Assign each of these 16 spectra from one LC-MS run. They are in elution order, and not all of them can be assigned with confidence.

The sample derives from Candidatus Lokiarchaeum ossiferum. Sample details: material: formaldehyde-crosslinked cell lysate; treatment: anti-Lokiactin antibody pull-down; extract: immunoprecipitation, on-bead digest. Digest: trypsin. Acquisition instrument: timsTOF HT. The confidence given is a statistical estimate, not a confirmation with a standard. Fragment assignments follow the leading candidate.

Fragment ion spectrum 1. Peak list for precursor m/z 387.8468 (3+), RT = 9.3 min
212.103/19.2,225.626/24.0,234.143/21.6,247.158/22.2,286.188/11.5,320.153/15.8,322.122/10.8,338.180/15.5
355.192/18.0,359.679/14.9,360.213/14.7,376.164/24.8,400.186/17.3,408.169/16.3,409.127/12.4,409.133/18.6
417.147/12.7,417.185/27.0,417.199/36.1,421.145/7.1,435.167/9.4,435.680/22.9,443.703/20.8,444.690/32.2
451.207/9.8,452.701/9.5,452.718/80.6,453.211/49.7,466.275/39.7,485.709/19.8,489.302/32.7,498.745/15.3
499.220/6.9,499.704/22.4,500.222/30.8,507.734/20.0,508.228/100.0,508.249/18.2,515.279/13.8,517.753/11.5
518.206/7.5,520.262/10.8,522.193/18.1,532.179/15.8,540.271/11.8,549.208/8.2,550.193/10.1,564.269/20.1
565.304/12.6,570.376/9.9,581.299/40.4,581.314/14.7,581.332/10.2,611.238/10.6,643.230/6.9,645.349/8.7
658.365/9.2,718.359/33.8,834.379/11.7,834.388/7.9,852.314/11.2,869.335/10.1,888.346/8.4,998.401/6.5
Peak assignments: 466.275 = y3 +YRK | 581.299 = y4 +D | 718.359 = y5 +H | 359.679 = y5^2 | 417.199 = y6^2 +D | 452.718 = y7^2 +A | 286.188 = y2-NH3 | 564.269 = y4-NH3 | 443.703 = y7-H2O^2 | 507.734 = y8-H2O^2 | 508.228 = y8-NH3^2 | 998.401 = b8-NH3 | 499.704 = b8-NH3^2
Peptide candidates:
1. EQADHDYRK - 90%
Elemental formula: C48H72N16O18 | Explained intensity: 36% | Bonds covered: 5 of 8 | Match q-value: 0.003 | Source protein: Sensor histidine kinase RcsC (NEF87_003571, A0ABY6HV64) | Organism: Candidatus Lokiarchaeum

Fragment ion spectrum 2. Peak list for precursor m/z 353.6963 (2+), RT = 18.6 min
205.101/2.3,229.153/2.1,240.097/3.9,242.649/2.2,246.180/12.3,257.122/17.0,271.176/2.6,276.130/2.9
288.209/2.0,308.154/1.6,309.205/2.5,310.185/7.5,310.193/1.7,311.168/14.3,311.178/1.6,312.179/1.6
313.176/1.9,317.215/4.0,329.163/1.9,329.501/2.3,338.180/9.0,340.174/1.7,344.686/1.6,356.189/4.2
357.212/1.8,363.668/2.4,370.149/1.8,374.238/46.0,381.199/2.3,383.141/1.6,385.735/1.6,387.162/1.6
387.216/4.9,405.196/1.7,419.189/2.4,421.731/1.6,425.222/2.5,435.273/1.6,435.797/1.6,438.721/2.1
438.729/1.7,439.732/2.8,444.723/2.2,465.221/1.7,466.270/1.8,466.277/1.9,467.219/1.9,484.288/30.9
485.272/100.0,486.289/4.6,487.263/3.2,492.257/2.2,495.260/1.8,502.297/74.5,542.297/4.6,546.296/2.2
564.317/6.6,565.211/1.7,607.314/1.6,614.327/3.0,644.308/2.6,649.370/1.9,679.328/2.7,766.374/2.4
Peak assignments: 246.180 = y2 +VK | 317.215 = y3 +A | 374.238 = y4 +G | 502.297 = y5 +Q | 649.370 = y6 +F | 205.101 = b2 +GF | 229.153 = y2-NH3 | 357.212 = y4-NH3 | 485.272 = y5-NH3 | 344.686 = parent-H2O^2 | 257.122 = int QGA | 356.189 = int QGAV
Peptide candidates:
1. GFQGAVK - 85%
2. something unlisted - 15%
Elemental formula: C32H51N9O9 | Explained intensity: 60% | Bonds covered: 5 of 6 | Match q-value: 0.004 | Source protein: 50S ribosomal protein L3 (NEF87_002719, A0ABY6HSF2) | Organism: Candidatus Lokiarchaeum

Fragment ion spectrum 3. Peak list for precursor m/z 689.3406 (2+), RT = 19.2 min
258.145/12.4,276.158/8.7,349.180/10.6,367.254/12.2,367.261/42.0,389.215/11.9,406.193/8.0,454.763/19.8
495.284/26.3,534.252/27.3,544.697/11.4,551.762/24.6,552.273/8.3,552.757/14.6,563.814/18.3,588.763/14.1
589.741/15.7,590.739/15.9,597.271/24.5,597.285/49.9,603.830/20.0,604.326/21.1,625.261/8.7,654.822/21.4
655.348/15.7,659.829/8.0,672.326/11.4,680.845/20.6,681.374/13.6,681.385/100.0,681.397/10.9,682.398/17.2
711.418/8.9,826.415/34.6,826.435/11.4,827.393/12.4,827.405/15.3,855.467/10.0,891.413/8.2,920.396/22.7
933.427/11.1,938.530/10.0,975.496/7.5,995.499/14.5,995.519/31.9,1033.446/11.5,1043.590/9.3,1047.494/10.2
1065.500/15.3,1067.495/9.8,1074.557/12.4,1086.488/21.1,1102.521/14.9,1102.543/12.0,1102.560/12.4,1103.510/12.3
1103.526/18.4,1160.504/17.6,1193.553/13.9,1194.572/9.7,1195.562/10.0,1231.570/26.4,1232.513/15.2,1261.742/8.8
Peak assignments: 276.158 = y2 +EK | 552.273 = y4 +FE | 1065.500 = y8 | 1193.553 = y9 +Q | 597.285 = y9^2 | 826.415 = b7 | 1102.521 = b9 +FE | 551.762 = b9^2 | 1231.570 = b10 +E | 258.145 = y2-H2O | 534.252 = y4-H2O | 933.427 = y7-H2O | 1047.494 = y8-H2O | 588.763 = y9-NH3^2
Peptide candidates:
1. AIQNNREFEEK - 60%
2. something unlisted - 40%

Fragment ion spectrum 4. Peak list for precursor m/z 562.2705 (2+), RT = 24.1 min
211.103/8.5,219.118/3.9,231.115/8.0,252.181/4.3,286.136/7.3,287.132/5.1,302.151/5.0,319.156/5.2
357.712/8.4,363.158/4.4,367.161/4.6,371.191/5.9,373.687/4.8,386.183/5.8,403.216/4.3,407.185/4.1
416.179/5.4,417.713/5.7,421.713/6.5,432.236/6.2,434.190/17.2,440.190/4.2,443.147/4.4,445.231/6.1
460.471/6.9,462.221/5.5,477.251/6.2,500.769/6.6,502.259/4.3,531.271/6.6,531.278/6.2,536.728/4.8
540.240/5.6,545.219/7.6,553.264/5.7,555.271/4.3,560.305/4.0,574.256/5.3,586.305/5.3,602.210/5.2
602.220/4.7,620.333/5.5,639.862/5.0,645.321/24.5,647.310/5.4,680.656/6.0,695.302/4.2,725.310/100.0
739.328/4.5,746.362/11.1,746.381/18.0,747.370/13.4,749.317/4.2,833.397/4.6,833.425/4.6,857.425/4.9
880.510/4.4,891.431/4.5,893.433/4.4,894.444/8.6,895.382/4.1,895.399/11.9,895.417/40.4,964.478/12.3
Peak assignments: 319.156 = y3 +GDK | 434.190 = y4 +D | 725.310 = y6 +YQ | 363.158 = y6^2 | 895.417 = y8 +GI | 286.136 = b3 +EVG | 416.179 = y4-H2O | 545.219 = y5-NH3 | 553.264 = parent-H2O^2
Peptide candidates:
1. EVGIYQDGDK - 70%
2. something unlisted - 30%

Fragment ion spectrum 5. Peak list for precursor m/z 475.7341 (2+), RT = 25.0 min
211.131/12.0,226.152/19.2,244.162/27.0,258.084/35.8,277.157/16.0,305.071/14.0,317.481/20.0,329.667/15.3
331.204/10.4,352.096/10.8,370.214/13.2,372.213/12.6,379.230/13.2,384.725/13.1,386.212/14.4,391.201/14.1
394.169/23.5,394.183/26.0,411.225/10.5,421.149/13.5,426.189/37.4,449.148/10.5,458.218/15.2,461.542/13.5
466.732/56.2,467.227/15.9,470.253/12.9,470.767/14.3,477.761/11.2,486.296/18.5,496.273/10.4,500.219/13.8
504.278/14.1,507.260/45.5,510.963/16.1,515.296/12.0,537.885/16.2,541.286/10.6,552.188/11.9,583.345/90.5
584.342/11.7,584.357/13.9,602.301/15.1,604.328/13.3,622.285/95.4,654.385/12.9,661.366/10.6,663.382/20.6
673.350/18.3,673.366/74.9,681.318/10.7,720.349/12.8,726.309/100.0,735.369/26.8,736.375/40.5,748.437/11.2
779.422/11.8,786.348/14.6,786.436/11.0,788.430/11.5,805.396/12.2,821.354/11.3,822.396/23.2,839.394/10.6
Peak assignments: 394.169 = y3 +C[+57.0215]SK | 507.260 = y4 +L | 622.285 = y5 +D | 735.369 = y6 +L | 822.396 = y7 +S | 786.348 = b7-H2O | 466.732 = parent-H2O^2 | 467.227 = parent-NH3^2
Peptide candidates:
1. QSLDLC[+57.0215]SK - 90%
Elemental formula: C38H67N11O15S | Explained intensity: 22% | Bonds covered: 5 of 7 | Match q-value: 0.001 | Source protein: MalT-like TPR region domain-containing protein (NEF87_001244, A0ABY6HQV6) | Organism: Candidatus Lokiarchaeum

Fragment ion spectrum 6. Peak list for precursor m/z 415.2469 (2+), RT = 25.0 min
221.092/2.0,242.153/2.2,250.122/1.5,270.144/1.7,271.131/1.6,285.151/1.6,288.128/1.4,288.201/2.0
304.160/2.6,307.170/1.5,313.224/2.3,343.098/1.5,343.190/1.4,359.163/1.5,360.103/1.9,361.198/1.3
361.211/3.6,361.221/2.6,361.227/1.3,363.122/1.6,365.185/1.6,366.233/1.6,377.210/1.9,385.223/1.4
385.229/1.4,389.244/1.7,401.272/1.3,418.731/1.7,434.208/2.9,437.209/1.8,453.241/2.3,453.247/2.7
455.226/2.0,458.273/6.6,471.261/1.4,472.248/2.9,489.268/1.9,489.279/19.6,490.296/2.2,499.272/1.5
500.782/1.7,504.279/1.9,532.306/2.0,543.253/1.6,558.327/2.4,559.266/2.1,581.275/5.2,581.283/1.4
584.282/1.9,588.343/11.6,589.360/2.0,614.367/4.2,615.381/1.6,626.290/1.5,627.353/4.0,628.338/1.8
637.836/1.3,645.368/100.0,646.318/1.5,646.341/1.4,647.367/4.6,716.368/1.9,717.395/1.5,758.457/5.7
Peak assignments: 361.221 = y3 +SVR | 489.279 = y4 +Q | 588.343 = y5 +V | 645.368 = y6 +G | 758.457 = y7 +L | 242.153 = b3 +ALG | 471.261 = y4-H2O | 472.248 = y4-NH3 | 627.353 = y6-H2O | 628.338 = y6-NH3
Peptide candidates:
1. ALGVQSVR - 90%
Elemental formula: C35H64N12O11 | Explained intensity: 58% | Bonds covered: 5 of 7 | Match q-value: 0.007 | Source protein: GTP cyclohydrolase-2 (ribA, A0ABY6HTX4) | Organism: Candidatus Lokiarchaeum

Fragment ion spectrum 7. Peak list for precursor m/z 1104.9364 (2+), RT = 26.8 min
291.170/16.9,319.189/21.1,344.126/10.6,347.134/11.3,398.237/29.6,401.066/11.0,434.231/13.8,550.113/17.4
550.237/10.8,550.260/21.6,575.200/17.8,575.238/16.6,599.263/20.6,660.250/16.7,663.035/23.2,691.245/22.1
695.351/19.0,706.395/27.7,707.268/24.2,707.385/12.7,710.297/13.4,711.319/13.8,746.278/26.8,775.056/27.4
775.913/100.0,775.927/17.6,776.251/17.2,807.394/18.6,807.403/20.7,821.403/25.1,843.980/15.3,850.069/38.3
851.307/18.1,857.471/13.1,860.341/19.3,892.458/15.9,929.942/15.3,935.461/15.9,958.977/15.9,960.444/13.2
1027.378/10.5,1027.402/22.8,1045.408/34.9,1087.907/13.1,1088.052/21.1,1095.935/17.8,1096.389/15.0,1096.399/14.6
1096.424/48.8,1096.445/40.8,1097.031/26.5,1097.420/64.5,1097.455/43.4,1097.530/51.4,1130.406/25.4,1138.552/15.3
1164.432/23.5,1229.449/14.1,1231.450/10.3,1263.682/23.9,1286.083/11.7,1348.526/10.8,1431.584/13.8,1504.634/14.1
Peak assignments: no assignments
Peptide candidates: unknown

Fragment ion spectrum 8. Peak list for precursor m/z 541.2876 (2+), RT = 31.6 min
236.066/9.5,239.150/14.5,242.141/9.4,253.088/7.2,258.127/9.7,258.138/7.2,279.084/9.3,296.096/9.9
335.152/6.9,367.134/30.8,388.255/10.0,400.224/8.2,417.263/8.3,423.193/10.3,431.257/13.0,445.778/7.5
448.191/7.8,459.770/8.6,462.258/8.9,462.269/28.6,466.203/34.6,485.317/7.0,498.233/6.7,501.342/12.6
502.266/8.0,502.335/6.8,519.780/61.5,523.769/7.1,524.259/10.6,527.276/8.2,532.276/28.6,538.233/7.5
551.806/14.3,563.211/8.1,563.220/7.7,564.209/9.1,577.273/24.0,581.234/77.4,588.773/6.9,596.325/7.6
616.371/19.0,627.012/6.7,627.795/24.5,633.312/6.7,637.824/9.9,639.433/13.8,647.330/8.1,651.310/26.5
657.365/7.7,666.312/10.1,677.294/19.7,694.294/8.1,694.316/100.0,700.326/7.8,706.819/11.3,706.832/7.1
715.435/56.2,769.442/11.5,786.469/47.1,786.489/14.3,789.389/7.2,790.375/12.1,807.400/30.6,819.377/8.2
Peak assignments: no assignments
Peptide candidates: not identified

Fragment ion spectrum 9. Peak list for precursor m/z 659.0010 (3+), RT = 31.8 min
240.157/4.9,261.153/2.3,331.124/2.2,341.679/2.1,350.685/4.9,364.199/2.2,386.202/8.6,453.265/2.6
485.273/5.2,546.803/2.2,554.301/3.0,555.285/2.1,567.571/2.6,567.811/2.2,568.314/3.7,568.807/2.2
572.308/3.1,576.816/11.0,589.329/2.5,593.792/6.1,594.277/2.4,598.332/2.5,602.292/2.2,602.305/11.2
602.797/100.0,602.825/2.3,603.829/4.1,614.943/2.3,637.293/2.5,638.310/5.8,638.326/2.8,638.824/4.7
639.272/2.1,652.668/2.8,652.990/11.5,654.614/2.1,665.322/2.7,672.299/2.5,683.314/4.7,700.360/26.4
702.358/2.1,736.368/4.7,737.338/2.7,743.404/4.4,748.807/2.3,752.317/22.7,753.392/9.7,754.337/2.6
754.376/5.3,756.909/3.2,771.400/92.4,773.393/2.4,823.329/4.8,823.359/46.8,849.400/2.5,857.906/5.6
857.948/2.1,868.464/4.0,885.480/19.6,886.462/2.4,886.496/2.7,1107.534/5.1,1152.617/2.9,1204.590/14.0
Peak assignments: no assignments
Peptide candidates: no reliable match

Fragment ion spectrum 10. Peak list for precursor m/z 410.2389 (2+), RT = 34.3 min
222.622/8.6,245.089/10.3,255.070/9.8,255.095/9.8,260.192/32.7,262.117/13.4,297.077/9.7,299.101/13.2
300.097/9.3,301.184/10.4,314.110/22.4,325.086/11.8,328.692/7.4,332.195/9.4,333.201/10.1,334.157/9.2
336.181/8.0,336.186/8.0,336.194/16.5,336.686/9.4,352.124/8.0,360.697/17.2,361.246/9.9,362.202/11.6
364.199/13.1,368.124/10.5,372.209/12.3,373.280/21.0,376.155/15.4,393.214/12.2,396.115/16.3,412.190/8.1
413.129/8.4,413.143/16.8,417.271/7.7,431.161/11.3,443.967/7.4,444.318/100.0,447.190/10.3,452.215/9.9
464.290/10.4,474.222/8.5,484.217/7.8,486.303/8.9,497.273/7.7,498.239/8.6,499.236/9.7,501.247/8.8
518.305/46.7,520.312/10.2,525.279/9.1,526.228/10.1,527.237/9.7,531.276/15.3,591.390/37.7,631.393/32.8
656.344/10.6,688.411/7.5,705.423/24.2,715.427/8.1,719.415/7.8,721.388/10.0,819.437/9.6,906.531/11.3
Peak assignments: 260.192 = y2 +IK | 373.280 = y3 +I | 444.318 = y4 +A | 591.390 = y5 +F | 705.423 = y6 +N | 376.155 = b3 +NNF | 447.190 = b4 +A | 688.411 = y6-NH3 | 656.344 = b6-NH3 | 332.195 = int FAI
Peptide candidates:
1. NNFAIIK - 70%
2. something unlisted - 30%

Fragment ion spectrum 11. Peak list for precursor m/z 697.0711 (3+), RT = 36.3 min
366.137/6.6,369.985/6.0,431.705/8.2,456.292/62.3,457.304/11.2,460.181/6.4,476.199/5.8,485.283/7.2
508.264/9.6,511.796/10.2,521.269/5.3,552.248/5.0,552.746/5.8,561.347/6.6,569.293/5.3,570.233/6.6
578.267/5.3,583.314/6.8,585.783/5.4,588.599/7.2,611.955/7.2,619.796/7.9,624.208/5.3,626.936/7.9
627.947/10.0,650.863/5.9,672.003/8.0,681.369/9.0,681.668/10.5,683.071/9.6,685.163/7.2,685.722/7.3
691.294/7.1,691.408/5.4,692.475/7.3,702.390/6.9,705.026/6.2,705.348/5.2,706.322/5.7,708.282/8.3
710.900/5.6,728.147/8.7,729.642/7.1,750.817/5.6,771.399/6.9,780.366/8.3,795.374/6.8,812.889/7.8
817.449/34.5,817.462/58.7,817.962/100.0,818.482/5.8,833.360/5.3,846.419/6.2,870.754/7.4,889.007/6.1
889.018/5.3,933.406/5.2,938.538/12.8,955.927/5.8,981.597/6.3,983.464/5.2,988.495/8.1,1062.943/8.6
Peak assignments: 456.292 = y4 | 889.007 = y17^2 | 938.538 = y18^2 +V | 981.597 = b10 | 817.462 = b16^2 | 817.962 = b16^2+i
Peptide candidates:
1. GRVVIIGATNRPNAVDPALR - 60%
2. something unlisted - 40%

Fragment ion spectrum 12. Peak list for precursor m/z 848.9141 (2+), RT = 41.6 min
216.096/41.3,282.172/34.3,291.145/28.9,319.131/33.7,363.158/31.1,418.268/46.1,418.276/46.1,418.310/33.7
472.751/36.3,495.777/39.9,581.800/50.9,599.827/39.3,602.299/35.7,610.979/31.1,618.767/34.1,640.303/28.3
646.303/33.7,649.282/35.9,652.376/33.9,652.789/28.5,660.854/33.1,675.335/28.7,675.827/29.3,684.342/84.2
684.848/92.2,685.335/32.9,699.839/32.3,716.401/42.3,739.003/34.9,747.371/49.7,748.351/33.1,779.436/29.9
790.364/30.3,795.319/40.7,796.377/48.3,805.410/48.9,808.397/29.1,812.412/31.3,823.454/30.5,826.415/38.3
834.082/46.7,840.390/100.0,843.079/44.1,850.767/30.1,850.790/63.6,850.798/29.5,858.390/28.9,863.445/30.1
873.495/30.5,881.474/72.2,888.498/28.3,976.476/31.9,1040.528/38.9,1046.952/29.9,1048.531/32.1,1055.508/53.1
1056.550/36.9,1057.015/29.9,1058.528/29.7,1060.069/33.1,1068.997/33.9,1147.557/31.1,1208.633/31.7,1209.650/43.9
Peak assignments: 418.268 = y4 | 888.498 = y8 | 1048.531 = y9 +C[+57.0215] | 649.282 = b5 | 840.390 = parent-NH3^2
Peptide candidates:
1. IEENYC[+57.0215]EVELGTIK - 35%
2. something unlisted - 65%

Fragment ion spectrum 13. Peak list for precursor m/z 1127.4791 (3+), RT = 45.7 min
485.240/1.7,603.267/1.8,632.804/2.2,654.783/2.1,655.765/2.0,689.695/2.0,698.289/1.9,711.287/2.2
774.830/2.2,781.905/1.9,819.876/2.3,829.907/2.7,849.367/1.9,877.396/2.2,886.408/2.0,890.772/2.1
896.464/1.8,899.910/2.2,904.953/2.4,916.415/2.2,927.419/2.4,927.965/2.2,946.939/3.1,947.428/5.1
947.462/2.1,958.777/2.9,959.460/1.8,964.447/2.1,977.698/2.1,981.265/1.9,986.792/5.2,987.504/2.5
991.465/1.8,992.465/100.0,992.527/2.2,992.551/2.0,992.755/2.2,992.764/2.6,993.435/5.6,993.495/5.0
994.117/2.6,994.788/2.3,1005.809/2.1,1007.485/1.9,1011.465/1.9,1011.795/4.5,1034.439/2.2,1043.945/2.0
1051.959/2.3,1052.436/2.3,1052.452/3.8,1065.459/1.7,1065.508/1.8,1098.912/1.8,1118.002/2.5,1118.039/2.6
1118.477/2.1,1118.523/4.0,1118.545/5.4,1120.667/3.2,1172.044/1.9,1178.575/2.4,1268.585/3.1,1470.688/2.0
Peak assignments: no assignments
Peptide candidates: no peptide assigned

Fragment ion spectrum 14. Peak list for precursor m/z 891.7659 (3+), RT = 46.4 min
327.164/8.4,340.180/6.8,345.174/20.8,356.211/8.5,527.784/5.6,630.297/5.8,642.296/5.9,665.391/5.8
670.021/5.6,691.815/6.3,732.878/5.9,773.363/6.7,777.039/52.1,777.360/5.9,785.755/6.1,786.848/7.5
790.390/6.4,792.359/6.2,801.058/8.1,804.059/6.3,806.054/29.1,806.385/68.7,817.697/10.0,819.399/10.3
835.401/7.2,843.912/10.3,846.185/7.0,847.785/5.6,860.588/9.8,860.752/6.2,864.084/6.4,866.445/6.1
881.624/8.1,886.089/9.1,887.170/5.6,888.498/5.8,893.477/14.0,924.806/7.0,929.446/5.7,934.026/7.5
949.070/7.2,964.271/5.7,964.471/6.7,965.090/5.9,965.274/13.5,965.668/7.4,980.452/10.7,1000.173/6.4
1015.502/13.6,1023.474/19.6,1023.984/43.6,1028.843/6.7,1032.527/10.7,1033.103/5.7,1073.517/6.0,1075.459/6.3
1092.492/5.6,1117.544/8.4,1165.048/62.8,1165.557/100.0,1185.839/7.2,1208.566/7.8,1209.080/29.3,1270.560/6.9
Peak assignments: 691.815 = y12^2 | 835.401 = y15^2 +SSI | 929.446 = y17^2 +TS | 1023.474 = y19^2 +ST | 1165.048 = y22^2 +PSV | 1208.566 = y23^2 +S | 345.174 = b4 | 327.164 = b4-H2O | 1073.517 = b12-H2O | 886.089 = parent-NH3^3 | 1023.984 = y19^2+i | 1165.557 = y22^2+i
Peptide candidates:
1. SGISPSVSTTSSSIISDLSC[+57.0215]QSC[+57.0215]GKK - 60%
2. something unlisted - 40%

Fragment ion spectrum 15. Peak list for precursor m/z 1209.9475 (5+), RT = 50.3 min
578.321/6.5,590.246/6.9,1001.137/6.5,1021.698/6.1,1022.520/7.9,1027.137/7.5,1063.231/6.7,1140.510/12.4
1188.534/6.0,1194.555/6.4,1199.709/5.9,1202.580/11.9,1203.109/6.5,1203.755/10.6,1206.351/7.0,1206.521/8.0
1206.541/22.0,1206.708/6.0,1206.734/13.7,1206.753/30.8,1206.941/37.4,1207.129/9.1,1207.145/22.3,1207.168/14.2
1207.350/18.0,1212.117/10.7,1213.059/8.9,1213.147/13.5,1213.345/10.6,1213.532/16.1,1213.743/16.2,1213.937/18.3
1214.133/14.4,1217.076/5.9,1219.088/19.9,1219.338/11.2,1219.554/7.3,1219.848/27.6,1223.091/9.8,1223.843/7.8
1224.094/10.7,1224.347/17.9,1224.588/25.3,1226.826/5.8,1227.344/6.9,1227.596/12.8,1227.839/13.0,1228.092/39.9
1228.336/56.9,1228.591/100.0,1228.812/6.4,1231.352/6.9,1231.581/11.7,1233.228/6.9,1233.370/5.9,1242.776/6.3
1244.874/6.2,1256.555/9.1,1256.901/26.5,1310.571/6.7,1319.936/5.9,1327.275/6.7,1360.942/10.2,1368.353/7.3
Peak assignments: no assignments
Peptide candidates: none found

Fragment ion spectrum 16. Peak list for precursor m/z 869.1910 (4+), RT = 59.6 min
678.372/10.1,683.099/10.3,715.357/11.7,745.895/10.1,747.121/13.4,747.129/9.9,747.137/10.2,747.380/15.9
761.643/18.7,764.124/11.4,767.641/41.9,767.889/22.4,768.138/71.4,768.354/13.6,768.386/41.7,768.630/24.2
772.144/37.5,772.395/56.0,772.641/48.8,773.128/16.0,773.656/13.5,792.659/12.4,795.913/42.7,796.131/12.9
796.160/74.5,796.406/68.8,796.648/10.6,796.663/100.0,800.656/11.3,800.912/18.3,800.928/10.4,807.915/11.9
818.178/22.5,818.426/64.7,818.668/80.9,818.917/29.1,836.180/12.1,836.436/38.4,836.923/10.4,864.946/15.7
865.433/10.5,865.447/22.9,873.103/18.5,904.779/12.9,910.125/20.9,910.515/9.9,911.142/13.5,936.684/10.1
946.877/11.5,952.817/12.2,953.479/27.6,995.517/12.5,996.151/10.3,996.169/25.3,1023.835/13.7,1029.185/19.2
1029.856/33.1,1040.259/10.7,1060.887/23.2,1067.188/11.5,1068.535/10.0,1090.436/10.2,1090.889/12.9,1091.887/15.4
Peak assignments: no assignments
Peptide candidates: unassigned